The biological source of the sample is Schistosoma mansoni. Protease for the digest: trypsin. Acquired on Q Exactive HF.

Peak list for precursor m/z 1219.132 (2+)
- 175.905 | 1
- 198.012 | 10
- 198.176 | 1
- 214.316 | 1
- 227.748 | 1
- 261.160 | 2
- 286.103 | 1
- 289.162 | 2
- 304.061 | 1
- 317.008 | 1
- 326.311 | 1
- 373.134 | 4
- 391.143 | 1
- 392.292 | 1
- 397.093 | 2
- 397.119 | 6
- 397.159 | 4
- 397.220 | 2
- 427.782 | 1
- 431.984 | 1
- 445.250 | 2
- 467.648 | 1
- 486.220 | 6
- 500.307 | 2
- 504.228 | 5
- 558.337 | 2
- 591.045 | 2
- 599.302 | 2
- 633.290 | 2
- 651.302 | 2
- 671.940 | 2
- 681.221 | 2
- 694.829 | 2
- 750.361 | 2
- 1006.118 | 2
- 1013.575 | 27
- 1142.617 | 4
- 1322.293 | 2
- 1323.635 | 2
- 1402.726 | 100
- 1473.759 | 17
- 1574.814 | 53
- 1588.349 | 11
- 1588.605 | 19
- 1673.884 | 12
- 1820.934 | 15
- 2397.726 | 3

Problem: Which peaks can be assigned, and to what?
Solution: [(261.160, "int IF"), (289.162, "y2"), (391.143, "int SSDT"), (445.250, "y4"), (486.220, "b5-H2O"), (504.228, "b5"), (558.337, "y5"), (599.302, "b6-H2O"), (1013.575, "y10"), (1142.617, "y11"), (1402.726, "y13"), (1473.759, "y14"), (1574.814, "y15"), (1673.884, "y16"), (1820.934, "y17")]

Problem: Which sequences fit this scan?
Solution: ISSDTIFVTAPYEPTSGIIGVNR
Confidence in the match: very strong, 99%
Next best: none found

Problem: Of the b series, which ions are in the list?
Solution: b5.

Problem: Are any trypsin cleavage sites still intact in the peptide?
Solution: No.